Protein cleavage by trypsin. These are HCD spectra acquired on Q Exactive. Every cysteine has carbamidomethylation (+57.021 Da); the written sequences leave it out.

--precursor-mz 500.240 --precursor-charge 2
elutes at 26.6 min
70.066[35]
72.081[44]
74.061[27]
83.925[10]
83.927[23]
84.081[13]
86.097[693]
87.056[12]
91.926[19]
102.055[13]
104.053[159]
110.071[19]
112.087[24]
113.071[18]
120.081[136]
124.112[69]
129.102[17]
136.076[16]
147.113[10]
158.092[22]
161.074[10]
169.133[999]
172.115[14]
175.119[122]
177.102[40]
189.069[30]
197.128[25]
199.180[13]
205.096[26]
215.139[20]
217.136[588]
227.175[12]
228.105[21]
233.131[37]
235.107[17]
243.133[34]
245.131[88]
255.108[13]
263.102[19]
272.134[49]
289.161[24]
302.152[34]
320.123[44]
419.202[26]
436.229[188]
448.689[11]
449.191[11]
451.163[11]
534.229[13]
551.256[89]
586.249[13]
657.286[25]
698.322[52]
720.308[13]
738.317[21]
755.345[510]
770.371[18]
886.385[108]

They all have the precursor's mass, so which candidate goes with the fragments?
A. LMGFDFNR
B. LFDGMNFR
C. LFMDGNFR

A. Matching b and y ions: 9 for A, 3 for B and 3 for C.

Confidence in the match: confident
Fragment matches: imm L/I (86.097), a2+ (217.136), y6+ (755.345), y3+ (436.229), imm M (104.053), imm F (120.081), y1+ (175.119), y7+ (886.385), y4+ (551.256), b2+ (245.131), y5+ (698.322), y2-NH3+ (272.134), int(GFD) (320.123), int(GF-CO) (177.102), b3+ (302.152), int(MG) (189.069), y3-NH3+ (419.202), int(GF) (205.096), y2+ (289.161), imm R-NH3 (112.087), y1-NH3+ (158.092), y6-NH3+ (738.317), int(FD) (263.102), int(FD-CO) (235.107), y4-NH3+ (534.229), imm N (87.056), int(MGFD) (451.163), int(MG-CO) (161.074)